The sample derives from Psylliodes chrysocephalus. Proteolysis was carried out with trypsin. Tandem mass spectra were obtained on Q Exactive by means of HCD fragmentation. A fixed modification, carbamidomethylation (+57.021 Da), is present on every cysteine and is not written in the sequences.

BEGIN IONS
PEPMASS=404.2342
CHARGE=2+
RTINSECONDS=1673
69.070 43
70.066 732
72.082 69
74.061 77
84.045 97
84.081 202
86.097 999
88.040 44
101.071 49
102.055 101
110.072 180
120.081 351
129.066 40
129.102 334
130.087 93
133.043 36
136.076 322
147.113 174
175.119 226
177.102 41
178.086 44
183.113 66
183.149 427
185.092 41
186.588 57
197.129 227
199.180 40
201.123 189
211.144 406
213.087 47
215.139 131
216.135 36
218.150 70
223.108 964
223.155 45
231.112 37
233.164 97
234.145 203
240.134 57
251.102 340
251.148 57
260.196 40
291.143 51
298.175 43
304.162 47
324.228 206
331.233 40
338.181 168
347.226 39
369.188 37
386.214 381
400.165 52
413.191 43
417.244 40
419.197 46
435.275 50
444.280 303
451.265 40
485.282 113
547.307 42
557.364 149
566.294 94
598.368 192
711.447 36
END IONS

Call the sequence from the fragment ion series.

The uncharged mass of the precursor at m/z 404.2342 (2+) is 806.454 Da.

y series | from C-terminus | start H2O + H+ (19.018):
y1 147.113: +128.095 = K
y2 234.145: +87.032 = S
y3 347.226: +113.081 = L/I
y4 444.280: +97.054 = P
y5 557.364: +113.084 = L/I
From the final y ion to the whole peptide (MH+): 250.10 = possibly S + Y

So far the sequence reads {250.10}LPLSK, with masses in place of the unread parts. L = Leu or Ile.

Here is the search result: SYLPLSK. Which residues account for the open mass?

250.10: SY, 250.095 by calculation
Total: 806.454 Da calculated, 806.454 Da from the precursor.

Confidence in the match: 98%
Fragment assignments: 70.066 immonium P | 84.081 immonium K-NH3 | 86.097 immonium L/I | 129.102 y1-H2O | 130.087 y1-NH3 | 136.076 immonium Y | 147.113 y1 | 183.113 internal-LS-H2O | 183.149 internal-LP-CO | 201.123 internal-LS | 211.144 internal-LP | 216.135 y2-H2O | 223.108 a2 | 234.145 y2 | 251.102 b2 | 298.175 internal-PLS | 324.228 internal-LPL | 347.226 y3 | 444.280 y4 | 557.364 y5